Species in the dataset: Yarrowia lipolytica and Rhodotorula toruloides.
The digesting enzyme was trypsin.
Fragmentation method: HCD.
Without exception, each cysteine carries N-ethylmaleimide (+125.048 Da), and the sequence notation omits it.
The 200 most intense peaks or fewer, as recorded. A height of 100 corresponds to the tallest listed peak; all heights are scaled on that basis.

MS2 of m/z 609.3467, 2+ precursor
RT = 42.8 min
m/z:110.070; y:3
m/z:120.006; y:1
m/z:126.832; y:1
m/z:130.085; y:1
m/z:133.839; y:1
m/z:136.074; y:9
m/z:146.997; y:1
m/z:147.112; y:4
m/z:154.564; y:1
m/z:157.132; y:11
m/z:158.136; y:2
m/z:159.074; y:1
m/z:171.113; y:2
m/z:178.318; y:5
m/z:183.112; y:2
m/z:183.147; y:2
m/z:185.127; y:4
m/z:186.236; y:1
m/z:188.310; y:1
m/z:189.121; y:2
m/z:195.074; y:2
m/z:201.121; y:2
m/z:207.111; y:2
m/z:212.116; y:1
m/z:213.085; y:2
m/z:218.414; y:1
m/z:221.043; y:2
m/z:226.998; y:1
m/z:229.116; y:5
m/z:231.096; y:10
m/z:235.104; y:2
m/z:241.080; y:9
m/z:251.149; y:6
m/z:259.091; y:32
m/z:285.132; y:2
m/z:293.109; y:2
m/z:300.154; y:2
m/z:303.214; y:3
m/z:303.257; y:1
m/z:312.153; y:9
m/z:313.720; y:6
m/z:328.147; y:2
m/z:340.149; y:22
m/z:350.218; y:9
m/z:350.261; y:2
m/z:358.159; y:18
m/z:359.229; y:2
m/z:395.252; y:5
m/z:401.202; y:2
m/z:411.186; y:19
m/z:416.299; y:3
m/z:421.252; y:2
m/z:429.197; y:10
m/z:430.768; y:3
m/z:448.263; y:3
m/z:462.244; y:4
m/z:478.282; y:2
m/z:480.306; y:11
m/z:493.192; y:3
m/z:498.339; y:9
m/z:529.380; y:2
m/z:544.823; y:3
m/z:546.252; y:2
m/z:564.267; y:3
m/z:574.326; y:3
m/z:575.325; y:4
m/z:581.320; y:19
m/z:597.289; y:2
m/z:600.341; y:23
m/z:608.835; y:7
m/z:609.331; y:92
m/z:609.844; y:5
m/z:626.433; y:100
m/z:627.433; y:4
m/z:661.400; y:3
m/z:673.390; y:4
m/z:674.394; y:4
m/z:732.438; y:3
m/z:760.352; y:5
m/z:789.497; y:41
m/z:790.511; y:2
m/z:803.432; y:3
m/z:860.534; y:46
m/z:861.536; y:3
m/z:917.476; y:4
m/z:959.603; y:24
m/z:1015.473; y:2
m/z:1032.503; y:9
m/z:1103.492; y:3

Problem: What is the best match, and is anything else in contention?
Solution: EEVAYPILRK [high]

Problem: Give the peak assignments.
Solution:
y(5) 626.433
y(7) 860.534
y(6) 789.497
b(2) 259.091
y(8) 959.603
prec-H2O^2 600.341
b(3)-H2O 340.149
b(4)-H2O 411.186
b(3) 358.159
y(8)^2 480.306
b(4) 429.197
a(2) 231.096
imm Y 136.074
b(2)-H2O 241.080
y(5)^2 313.720
y(6)^2 395.252
internal EV 229.116
y(5) isotope 627.433
y(1) 147.112
y(3) 416.299
y(2) 303.214
y(7) isotope 861.536
y(9)^2 544.823
y(7)^2 430.768
y(4) 529.380
a(4) 401.202
internal EVA 300.154
internal EV-CO 201.121
internal VA 171.113
y(1)-NH3 130.085

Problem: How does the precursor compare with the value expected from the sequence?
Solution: Taking 609.3481 as the calculated m/z, the error equals -2.2 ppm.

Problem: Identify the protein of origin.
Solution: Dolichyl-diphosphooligosaccharide--protein glycosyltransferase subunit STT3 (Rt10032_c03g1559, A0A511KB34, Rhodotorula toruloides), residues 627 to 636 (other genes whose proteins hold it: 2).